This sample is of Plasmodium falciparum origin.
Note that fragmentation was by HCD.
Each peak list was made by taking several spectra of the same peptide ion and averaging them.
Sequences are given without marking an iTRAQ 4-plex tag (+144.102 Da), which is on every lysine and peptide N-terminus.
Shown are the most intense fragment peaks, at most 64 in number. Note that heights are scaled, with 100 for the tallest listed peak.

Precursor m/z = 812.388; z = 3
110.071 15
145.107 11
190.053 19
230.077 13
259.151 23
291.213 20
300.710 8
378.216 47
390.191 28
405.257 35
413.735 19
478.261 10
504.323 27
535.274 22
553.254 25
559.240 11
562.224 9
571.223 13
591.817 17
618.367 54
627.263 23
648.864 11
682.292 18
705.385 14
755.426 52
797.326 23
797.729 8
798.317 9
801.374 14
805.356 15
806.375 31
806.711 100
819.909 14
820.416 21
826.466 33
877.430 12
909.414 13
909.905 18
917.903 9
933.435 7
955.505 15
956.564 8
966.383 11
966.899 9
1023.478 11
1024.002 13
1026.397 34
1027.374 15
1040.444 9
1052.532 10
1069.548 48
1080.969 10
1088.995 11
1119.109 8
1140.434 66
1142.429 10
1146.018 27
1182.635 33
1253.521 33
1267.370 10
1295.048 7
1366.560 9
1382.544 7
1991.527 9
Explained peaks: precursor-NH3^3+ at 806.711; b8 at 1140.434; y4 at 618.367; y5 at 755.426; y8 at 1069.548; y5^2+ at 378.216; y2 at 405.257; b7 at 1026.397; y6 at 826.466; b9 at 1253.521; y9 at 1182.635; precursor-H2O^3+ at 806.375; b2 at 390.191; y3 at 504.323; b3 at 553.254; b5 at 797.326; b1 at 259.151; y8^2+ at 535.274; y13^2+ iso1 at 820.416; y1 at 291.213; y6^2+ at 413.735; b4 at 682.292; y9^2+ at 591.817; y7 at 955.505; immonium H at 110.071; y11^2+ at 705.385; y13^2+ at 819.909; int. DN at 230.077; y14^2+ at 877.430; y17^2+ at 1088.995; whole tag at 145.107; y16^2+ at 1023.478; y8-NH3 at 1052.532; y7^2+ at 478.261; b5 iso1 at 798.317; y15-NH3^2+ at 933.435
Peptide candidates: {"NMYEDNDNILNEAHNVNK": "99%"}
PTMs: only the fixed ones
Elemental formula: C96[13C]6H159N29[15N]2O36S
Calculated monoisotopic mass: 2434.1427 Da
Cleavages seen: 16 of 17